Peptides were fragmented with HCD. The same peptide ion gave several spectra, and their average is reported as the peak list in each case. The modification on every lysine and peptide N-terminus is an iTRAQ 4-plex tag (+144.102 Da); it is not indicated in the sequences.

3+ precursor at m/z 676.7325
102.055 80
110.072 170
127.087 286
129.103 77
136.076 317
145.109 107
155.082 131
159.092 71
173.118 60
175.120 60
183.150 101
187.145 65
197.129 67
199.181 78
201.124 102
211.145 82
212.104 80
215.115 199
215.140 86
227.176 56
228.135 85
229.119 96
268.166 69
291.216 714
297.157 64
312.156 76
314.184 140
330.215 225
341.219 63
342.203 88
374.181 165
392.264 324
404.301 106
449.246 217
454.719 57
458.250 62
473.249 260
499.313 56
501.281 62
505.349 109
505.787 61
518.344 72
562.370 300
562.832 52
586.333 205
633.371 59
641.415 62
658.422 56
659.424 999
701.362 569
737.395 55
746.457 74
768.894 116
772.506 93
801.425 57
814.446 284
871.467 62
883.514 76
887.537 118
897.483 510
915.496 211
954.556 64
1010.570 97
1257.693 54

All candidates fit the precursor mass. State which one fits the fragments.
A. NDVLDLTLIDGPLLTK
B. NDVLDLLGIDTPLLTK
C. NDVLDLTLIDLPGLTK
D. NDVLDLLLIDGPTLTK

Answer: C
Ion types: b and y; matched: 11 for A, 8 for B, 14 for C and 8 for D.

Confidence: 0.99
Annotation: 291.216 -> y1 +K | 392.264 -> y2 +T | 505.349 -> y3 +L | 562.370 -> y4 +G | 659.424 -> y5 +P | 330.215 -> y5++ | 772.506 -> y6 +L | 887.537 -> y7 +D | 374.181 -> b2 +ND | 473.249 -> b3 +V | 586.333 -> b4 +L | 701.362 -> b5 +D | 814.446 -> b6 +L | 915.496 -> b7 +T | 641.415 -> y5-H2O | 897.483 -> b7-H2O | 1010.570 -> b8-H2O | 127.087 -> internal PG-CO | 155.082 -> internal PG | 183.150 -> internal LP-CO | 187.145 -> internal LT-CO | 197.129 -> internal LT-H2O | 199.181 -> internal LI-CO | 201.124 -> internal LD-CO | 211.145 -> internal LP | 215.140 -> internal LT | 227.176 -> internal LI | 229.119 -> internal LD | 268.166 -> internal LPG | 342.203 -> internal LDL | 145.109 -> tag ion